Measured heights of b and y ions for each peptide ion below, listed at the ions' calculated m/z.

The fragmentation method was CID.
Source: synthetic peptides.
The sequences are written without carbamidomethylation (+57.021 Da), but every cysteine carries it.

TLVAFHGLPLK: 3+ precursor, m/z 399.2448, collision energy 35
215.14	54	b2+
314.21	4	b3+
357.25	2	y3+
406.24	10	y7++
441.76	40	y8++
491.30	100	y9++
527.36	4	y5+
547.84	8	y10++

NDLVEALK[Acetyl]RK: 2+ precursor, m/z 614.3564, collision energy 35
230.08	17	b2+
303.21	8	y2+
329.22	4	y5++
343.16	60	b3+
393.75	5	y6++
442.23	12	b4+
443.28	14	y7++
463.25	1	b8++
473.32	19	y3+
499.82	82	y8++
541.30	4	b9++
557.33	13	y9++
571.27	7	b5+
586.40	51	y4+
642.31	5	b6+
657.44	52	y5+
755.39	4	b7+
786.48	100	y6+
885.55	58	y7+
925.50	3	b8+
998.64	5	y8+
1081.60	14	b9+

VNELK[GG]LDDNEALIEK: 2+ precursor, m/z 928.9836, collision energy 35
276.16	5	y2+
343.16	9	b3+
389.24	19	y3+
456.25	10	b4+
502.32	12	y4+
523.75	1	y9++
573.36	12	y5+
580.30	3	y10++
678.33	1	b11++
698.38	30	b5+
701.36	16	y11++
702.40	8	y6+
757.91	14	y12++
791.41	1	b13++
811.47	26	b6+
816.45	25	y7+
822.43	7	y13++
855.93	2	b14++
879.45	7	y14++
931.47	2	y8+
1041.52	11	b8+
1046.50	69	y9+
1155.56	2	b9+
1159.58	100	y10+
1284.61	4	b10+
1355.64	6	b11+
1401.72	30	y11+
1468.73	15	b12+
1514.81	6	y12+
1581.81	15	b13+
1710.85	3	b14+

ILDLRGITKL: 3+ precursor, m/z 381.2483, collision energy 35
227.18	7	b2+
342.20	4	b3+
400.77	21	y7++
458.28	100	y8++
514.83	52	y9++

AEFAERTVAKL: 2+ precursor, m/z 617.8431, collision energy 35
201.09	8	b2+
260.20	11	y2+
331.23	11	y3+
348.16	9	b3+
419.19	2	b4+
430.30	3	y4+
444.27	2	y8++
452.73	6	b8++
488.25	2	b9++
517.80	67	y9++
531.35	3	y5+
548.24	3	b5+
552.30	10	b10++
582.32	6	y10++
687.45	14	y6+
704.34	10	b6+
805.38	6	b7+
816.49	8	y7+
887.53	14	y8+
904.45	62	b8+
975.49	100	b9+
1034.60	11	y9+
1103.58	3	b10+

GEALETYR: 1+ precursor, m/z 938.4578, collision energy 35
338.18	2	y2+
439.23	17	y3+
568.27	1	y4+
601.28	2	b6+
681.36	3	y5+
752.39	100	y6+
764.35	2	b7+